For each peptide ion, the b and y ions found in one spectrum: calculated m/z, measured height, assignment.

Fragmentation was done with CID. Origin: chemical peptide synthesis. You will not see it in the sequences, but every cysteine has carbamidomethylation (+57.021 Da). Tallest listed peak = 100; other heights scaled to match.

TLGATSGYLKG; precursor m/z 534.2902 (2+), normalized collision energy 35
204.13	5	y_2
215.14	25	b_2
272.16	6	b_3
317.22	4	y_3
343.20	7	b_4
427.22	2	y_9++
444.25	5	b_5
480.28	5	y_4
483.77	4	y_10++
496.77	15	b_10++
624.34	10	y_6
725.38	26	y_7
751.36	3	b_8
796.42	4	y_8
853.44	100	y_9
864.45	14	b_9

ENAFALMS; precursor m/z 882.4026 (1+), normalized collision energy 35
350.17	38	y_3
421.21	30	y_4
533.24	18	b_5
568.28	62	y_5
639.32	35	y_6
646.32	100	b_6
753.36	6	y_7

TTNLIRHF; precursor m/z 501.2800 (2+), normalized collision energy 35
166.09	19	y_1
203.10	14	b_2
303.15	20	y_2
317.15	24	b_3
350.21	2	b_6++
400.23	94	y_6++
418.74	100	b_7++
430.23	30	b_4
450.76	24	y_7++
459.25	50	y_3
543.31	2	b_5
572.33	89	y_4
685.41	31	y_5
699.41	41	b_6
799.46	74	y_6
836.47	26	b_7

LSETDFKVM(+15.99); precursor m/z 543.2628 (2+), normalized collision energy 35
166.05	13	y_1
201.12	24	b_2
265.12	33	y_2
328.16	7	y_5++
330.17	11	b_3
393.22	49	y_3
431.21	23	b_4
443.20	21	y_7++
460.74	2	b_8++
486.72	19	y_8++
655.31	76	y_5
693.31	10	b_6
756.36	100	y_6
821.40	8	b_7
885.40	68	y_7
920.47	23	b_8
972.43	21	y_8

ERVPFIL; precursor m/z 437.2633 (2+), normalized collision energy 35
132.10	20	y_1
245.19	16	y_2
286.15	1	b_2
315.17	2	b_5++
371.72	78	b_6++
385.22	8	b_3
392.25	2	y_3
489.31	8	y_4
588.38	2	y_5
629.34	33	b_5
742.42	100	b_6
744.48	1	y_6